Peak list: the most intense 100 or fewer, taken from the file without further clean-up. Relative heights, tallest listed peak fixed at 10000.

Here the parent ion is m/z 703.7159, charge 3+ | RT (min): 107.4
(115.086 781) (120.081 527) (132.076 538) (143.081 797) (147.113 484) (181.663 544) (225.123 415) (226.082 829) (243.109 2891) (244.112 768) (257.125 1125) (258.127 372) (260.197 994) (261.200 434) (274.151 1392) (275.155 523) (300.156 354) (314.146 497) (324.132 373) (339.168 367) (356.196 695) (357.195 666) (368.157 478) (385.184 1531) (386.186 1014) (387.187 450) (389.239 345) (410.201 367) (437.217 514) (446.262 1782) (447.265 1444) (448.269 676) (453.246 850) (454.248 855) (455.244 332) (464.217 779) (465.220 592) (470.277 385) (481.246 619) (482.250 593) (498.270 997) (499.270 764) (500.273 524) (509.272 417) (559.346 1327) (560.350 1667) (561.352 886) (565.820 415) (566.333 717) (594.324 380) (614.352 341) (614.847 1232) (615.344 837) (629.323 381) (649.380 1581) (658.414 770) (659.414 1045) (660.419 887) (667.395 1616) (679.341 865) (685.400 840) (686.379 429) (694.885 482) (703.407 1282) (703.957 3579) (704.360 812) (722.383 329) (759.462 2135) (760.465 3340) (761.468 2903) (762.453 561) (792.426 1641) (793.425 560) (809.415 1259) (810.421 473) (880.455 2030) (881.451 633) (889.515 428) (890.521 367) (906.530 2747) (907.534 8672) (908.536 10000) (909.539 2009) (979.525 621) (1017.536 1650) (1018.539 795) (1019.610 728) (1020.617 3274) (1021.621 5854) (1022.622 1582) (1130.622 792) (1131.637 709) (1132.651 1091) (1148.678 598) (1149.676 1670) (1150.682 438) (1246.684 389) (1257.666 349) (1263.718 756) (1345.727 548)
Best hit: [+42.0106]-SLLDAHIPQLVASQSAFAAK - 90%
Mods: acetylation on the N-terminus
Chemical formula: C95H153N25O29
Error: -0.3 ppm
Bonds covered: 9 of 19
Organism: Mycobacterium tuberculosis
Stretches of unproven order: S1-H6, P8-Q9, S15-A19
Fragment ions: 120.081 [immonium F], 147.113 [y1], 225.123 [b2-H2O], 509.272 [b9^2+], 565.820 [b10^2+], 594.324 [y6], 679.341 [b6], 722.383 [y7], 792.426 [b7], 793.425 [b7 13C], 809.415 [y8], 810.421 [y8 13C], 880.455 [y9], 881.451 [y9 13C], 979.525 [y10], 1017.536 [b9], 1018.539 [b9 13C], 1130.622 [b10]
Likely co-fragmented peptide: AANQLFTVLGELK (2+, m/z 702.40): 143.081 [b2], 257.125 [b3], 260.197 [y2], 385.184 [b4], 389.239 [y3], 446.262 [y4], 498.270 [b5], 559.346 [y5], 658.414 [y6], 759.462 [y7], 906.530 [y8], 1019.610 [y9]

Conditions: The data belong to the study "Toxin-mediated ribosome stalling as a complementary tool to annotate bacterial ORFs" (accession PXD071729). Biological source: Mycobacterium tuberculosis H37Rv. Proteins were digested with trypsin. Acquisition was done on Orbitrap Eclipse.